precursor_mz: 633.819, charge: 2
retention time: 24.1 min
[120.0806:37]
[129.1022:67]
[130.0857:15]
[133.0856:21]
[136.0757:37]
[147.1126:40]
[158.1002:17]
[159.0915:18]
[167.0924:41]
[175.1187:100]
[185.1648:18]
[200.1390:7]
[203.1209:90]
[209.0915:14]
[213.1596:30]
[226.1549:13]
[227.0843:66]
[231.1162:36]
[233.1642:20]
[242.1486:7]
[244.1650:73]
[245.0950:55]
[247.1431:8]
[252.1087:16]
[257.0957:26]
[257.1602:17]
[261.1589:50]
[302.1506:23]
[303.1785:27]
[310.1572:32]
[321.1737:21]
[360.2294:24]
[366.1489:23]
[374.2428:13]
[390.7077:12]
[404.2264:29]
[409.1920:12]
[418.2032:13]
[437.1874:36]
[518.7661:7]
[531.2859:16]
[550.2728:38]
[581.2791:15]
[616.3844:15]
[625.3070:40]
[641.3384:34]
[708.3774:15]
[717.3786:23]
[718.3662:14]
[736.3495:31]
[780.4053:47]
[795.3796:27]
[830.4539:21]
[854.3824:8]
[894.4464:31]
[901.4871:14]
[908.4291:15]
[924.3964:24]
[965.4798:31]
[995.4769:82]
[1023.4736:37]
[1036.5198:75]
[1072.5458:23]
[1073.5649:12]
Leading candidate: H[+57.0215]GNALWLNER
Confidence in the match: 0.55
Runners-up: [+57.0215]-HGNALWLNER (confidence 0.35)
Same sequence; the site is what is uncertain.
Observed mass: 1265.623 Da
Fragment annotation (first sequence):
[120.0806:37] [unknown]
[129.1022:67] [unknown]
[130.0857:15] [unknown]
[133.0856:21] [unknown]
[136.0757:37] [unknown]
[147.1126:40] [unknown]
[158.1002:17] [unknown]
[159.0915:18] [imm(W)]
[167.0924:41] [a1]
[175.1187:100] [y1]
[185.1648:18] [unknown]
[200.1390:7] [unknown]
[203.1209:90] [unknown]
[209.0915:14] [unknown]
[213.1596:30] [unknown]
[226.1549:13] [unknown]
[227.0843:66] [unknown]
[231.1162:36] [unknown]
[233.1642:20] [unknown]
[242.1486:7] [unknown]
[244.1650:73] [unknown]
[245.0950:55] [unknown]
[247.1431:8] [unknown]
[252.1087:16] [b2]
[257.0957:26] [unknown]
[257.1602:17] [unknown]
[261.1589:50] [unknown]
[302.1506:23] [unknown]
[303.1785:27] [unknown]
[310.1572:32] [unknown]
[321.1737:21] [unknown]
[360.2294:24] [unknown]
[366.1489:23] [b3]
[374.2428:13] [unknown]
[390.7077:12] [unknown]
[404.2264:29] [unknown]
[409.1920:12] [a4]
[418.2032:13] [y3]
[437.1874:36] [b4]
[518.7661:7] [unknown]
[531.2859:16] [y4]
[550.2728:38] [b5]
[581.2791:15] [unknown]
[616.3844:15] [unknown]
[625.3070:40] [prec-NH3++]
[641.3384:34] [unknown]
[708.3774:15] [unknown]
[717.3786:23] [unknown]
[718.3662:14] [unknown]
[736.3495:31] [b6]
[780.4053:47] [unknown]
[795.3796:27] [unknown]
[830.4539:21] [y6]
[854.3824:8] [unknown]
[894.4464:31] [unknown]
[901.4871:14] [y7]
[908.4291:15] [unknown]
[924.3964:24] [unknown]
[965.4798:31] [unknown]
[995.4769:82] [unknown]
[1023.4736:37] [unknown]
[1036.5198:75] [unknown]
[1072.5458:23] [y9]
[1073.5649:12] [unknown]

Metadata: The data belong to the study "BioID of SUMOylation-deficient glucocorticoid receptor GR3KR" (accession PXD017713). Species of origin: Homo sapiens. Proteolysis: trypsin. Fragment spectra were generated by HCD and measured on LTQ Orbitrap Elite.